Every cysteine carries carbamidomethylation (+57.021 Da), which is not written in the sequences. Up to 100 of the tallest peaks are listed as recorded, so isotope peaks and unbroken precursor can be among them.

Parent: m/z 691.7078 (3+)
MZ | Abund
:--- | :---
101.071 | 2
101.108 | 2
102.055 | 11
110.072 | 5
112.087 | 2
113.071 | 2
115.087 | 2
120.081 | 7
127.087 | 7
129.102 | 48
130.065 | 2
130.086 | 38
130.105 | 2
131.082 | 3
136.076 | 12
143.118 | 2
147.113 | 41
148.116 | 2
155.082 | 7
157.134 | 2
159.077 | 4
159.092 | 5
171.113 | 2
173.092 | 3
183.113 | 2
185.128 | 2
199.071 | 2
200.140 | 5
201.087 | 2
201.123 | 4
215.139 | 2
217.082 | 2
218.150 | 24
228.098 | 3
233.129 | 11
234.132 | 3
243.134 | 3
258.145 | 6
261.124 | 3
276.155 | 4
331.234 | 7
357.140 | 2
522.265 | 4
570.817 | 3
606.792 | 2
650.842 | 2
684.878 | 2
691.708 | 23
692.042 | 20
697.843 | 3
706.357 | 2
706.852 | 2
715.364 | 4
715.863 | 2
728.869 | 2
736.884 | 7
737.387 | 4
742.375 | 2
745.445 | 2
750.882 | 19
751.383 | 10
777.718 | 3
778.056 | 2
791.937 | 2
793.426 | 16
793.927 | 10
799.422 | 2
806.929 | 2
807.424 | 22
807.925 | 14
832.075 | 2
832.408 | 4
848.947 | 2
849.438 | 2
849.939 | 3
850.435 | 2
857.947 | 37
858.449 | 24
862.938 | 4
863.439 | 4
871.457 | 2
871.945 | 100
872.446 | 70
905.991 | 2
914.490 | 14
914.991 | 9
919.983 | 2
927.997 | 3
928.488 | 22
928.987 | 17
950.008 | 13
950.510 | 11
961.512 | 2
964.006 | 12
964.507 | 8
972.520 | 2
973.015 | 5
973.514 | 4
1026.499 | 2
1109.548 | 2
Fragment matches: 147.113 is y1; 218.150 is y2; 331.234 is y3; 745.445 is y7; 159.077 is b2; 522.265 is b9²⁺; 715.364 is b12²⁺; 750.882 is b13²⁺; 807.424 is b14²⁺; 871.945 is b15²⁺; 928.488 is b16²⁺; 964.006 is b17²⁺; 129.102 is y1-H2O; 130.086 is y1-NH3; 200.140 is y2-H2O; 201.123 is y2-NH3; 791.937 is y13-NH3²⁺; 905.991 is y15-NH3²⁺; 228.098 is b3-H2O; 357.140 is b4-H2O; 1026.499 is b9-NH3; 606.792 is b10-NH3²⁺; 706.357 is b12-H2O²⁺; 706.852 is b12-NH3²⁺; 742.375 is b13-NH3²⁺; 862.938 is b15-H2O²⁺; 131.082 is a2; 691.708 is p³⁺; 155.082 is int TA-H2O; 157.134 is int AL-CO; 173.092 is int TA; 185.128 is int AL; 199.071 is int SE-H2O; 215.139 is int LE-CO; 217.082 is int SE; 243.134 is int LE; 101.071 is Q immonium; 101.108 is K immonium; 102.055 is E immonium; 112.087 is R-NH3 immonium; 159.092 is W immonium; 130.105 is y1-H2O+i; 148.116 is y1+i; 692.042 is p³⁺+i; 715.863 is b12²⁺+i; 751.383 is b13²⁺+i; 807.925 is b14²⁺+i; 863.439 is b15-H2O²⁺+i; 872.446 is b15²⁺+i; 928.987 is b16²⁺+i; 964.507 is b17²⁺+i
Rank 1: ASSEVERQRWVTALELAK [firm]
Elemental formula: C90H149N27O29
Calculated monoisotopic mass: 2072.1015 Da
Error: +0.1 ppm
Bonds covered: 9 of 17
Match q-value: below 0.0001
Protein match: Oxysterol-binding protein 1 (Osbp, Q3B7Z2)
Protein's organism: Mus musculus
Measured neutral mass: 2072.102 Da
Residues the ladder does not order: A1-S2, S3-R9, W10-V11

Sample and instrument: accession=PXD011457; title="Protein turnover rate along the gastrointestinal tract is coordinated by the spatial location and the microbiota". Organism of origin: Mus musculus. Sample conditions: fraction: SAX fraction pH 3. The proteins had been digested by trypsin. The method of fragmentation was HCD.